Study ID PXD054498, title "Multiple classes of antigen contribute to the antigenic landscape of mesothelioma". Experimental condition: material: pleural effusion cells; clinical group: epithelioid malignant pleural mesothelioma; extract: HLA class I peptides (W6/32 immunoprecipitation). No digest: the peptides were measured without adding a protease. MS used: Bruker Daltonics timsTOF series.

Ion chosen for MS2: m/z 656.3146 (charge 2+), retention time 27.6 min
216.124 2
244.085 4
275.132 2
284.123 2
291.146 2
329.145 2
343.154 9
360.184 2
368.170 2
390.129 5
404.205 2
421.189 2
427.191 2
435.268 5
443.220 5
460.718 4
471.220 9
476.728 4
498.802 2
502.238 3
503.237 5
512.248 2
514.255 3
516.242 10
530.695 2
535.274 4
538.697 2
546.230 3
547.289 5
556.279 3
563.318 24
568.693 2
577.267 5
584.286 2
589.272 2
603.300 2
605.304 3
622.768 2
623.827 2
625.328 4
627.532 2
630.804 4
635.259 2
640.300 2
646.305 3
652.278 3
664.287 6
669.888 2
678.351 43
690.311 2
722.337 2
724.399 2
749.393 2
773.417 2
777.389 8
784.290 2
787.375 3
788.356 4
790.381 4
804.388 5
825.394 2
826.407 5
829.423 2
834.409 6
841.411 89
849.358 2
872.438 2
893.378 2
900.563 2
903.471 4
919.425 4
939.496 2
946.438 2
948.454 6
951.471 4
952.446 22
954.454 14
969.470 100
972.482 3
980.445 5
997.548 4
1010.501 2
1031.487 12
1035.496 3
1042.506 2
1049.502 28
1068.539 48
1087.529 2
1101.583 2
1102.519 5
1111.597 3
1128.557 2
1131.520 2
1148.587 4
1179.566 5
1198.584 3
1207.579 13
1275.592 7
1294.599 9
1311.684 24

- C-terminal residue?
  F, phenylalanine.

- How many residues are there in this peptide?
  Length: 10 residues.

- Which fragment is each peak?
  {"435.268": "y3", "563.318": "y4", "678.351": "y5", "841.411": "y6", "969.470": "y7", "1068.539": "y8", "343.154": "b3", "471.220": "b4", "951.471": "y7-H2O", "952.446": "y7-NH3", "476.728": "y7-NH3++", "1179.566": "y9-H2O", "443.220": "a4"}

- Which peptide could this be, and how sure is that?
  {"NEVQYDQRLF": "99%"}
Probable co-eluting peptide: NEIQEALSRSY [z=2] - y4 512.248, y5 625.328, y7 825.394, b10 1128.557